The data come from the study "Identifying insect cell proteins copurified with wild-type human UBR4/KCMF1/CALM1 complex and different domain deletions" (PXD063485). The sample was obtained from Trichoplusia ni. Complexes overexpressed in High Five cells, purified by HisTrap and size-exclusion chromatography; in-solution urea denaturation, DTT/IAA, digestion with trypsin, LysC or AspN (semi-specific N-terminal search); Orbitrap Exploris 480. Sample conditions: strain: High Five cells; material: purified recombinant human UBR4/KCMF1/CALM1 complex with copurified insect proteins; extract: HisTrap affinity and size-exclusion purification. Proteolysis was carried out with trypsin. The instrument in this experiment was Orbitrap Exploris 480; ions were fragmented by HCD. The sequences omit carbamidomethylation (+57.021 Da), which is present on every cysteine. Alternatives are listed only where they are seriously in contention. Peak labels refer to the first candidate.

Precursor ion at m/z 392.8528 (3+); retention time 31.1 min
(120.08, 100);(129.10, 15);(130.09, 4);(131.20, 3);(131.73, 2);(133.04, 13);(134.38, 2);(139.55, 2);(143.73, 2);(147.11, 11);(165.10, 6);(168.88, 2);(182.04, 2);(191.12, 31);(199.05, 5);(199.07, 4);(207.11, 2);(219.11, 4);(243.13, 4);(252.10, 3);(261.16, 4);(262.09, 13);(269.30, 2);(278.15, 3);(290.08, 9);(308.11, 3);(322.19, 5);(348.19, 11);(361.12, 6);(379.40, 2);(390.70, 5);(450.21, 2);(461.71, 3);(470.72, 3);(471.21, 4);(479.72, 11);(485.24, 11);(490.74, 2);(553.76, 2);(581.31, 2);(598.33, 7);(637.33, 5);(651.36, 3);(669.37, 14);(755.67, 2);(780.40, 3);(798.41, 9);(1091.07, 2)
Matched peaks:
147.11  y1 +K
261.16  y2 +N
348.19  y3 +S
485.24  y4 +H
243.13  y4 2+
598.33  y5 +L
669.37  y6 +A
798.41  y7 +E
479.72  y8 2+ +C
219.11  b2 +AF
129.10  y1-H2O
130.09  y1-NH3
581.31  y5-NH3
651.36  y6-H2O
780.40  y7-H2O
390.70  y7-H2O 2+
470.72  y8-H2O 2+
471.21  y8-NH3 2+
191.12  a2
262.09  int. CE-CO
290.08  int. CE
308.11  int. FC
322.19  int. ALH
361.12  int. CEA
120.08  F immonium
133.04  C(cam) immonium
Suggested sequence: AFCEALHSNK
Assignment confidence: very strong, 99%
Calculated mass: 1175.5393 Da; Error: -2.4 ppm; Intensity explained: 83%; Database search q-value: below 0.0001; From protein: Carnitine O-palmitoyltransferase 2, mitochondrial (LOC113497138, A0A7E5VVG3); Residues: 512-521; Order not fixed by the main ion series: A1-F2